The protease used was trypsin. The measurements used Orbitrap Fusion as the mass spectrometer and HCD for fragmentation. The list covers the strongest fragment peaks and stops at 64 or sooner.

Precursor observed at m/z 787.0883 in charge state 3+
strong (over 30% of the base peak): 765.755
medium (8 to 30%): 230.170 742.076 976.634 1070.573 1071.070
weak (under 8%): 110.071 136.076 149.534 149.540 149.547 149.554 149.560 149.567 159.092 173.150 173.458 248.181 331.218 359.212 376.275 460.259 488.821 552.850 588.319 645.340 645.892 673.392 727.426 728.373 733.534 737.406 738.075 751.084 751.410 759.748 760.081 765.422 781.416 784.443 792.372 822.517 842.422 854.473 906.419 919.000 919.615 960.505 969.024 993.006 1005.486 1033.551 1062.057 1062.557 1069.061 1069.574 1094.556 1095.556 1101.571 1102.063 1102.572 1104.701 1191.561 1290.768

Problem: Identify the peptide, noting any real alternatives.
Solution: (tmt)-ETQGM(ox)NYWQGWK(tmt)K(tmt)
Probability: 0.99

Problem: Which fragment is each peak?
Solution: [(765.76, "precursor-64^3"), (230.17, "cleaved tag"), (976.63, "y4"), (376.28, "y1"), (359.21, "b1"), (1005.49, "b7-64"), (488.82, "y4^2"), (842.42, "b6-64"), (1104.70, "y5"), (645.89, "y6^2"), (159.09, "imm. W"), (906.42, "b6"), (733.53, "y2"), (588.32, "b3"), (645.34, "b4"), (1290.77, "y6"), (136.08, "imm. Y"), (781.42, "precursor-17^3"), (552.85, "y5^2"), (460.26, "b2"), (784.44, "y8^2"), (331.22, "a1"), (1191.56, "b8-64"), (919.62, "y3"), (727.43, "y7^2"), (728.37, "b5-64"), (792.37, "b5")]

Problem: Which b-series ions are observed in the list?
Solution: b1, b2, b3, b4, b5 and b6.

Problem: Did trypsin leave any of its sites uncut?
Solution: Count: 1. Location: after K12.

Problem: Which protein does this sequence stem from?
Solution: Lysozyme-like protein 1 (LYZL1, Q6UWQ5), residues 119 to 131; it is shared, with other genes numbering 1.